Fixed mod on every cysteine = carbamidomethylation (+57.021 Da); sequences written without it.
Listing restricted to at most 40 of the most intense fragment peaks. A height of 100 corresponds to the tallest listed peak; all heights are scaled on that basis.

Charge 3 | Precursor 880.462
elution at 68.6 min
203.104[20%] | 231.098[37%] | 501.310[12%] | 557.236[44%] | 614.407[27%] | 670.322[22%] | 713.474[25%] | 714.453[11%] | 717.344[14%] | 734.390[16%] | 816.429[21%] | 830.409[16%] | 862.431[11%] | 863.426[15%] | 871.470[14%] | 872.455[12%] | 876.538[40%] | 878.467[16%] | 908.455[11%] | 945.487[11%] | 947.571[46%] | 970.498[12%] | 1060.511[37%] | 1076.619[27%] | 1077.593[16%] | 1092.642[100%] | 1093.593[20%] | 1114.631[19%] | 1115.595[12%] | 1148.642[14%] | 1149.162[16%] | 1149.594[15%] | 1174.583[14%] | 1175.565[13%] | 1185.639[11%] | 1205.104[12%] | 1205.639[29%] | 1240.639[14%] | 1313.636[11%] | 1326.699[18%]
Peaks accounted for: 501.310 = y4 | 614.407 = y5 | 713.474 = y6 | 876.538 = y7 | 947.571 = y8 | 1076.619 = y9 | 1326.699 = y11 | 231.098 = b2 | 734.390 = b6 | 945.487 = b8 | 1060.511 = b9 | 1313.636 = b11 | 1174.583 = b20-H2O(2+) | 203.104 = a2
Match: TEISFRPNDPK[+27.9949]SYEAYVLNIVR
Certainty: fairly confident
Modifications: formylation on K11 | Chemical formula: C119H183N31O37 | Monoisotopic mass: 2638.3391 Da | Cleavages seen: 11 of 21 | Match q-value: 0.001 | Protein: Sodium/potassium-transporting ATPase subunit beta-1 (ATP1B1, P05026) | Protein positions: 86-107 | Measured neutral mass: 2638.364 Da | Residues whose order the peaks leave open: T1-E2, I3-R6, P7-N8, P10-K11, S12-Y13, N19-R22

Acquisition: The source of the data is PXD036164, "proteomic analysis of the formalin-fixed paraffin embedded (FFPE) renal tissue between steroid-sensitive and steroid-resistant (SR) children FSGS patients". Species sampled: Homo sapiens. The sample: material: kidney biopsy, formalin-fixed paraffin-embedded; clinical group: focal segmental glomerulosclerosis (children). Proteolysis was carried out with trypsin. Instrument and fragmentation method: Q Exactive HF, HCD.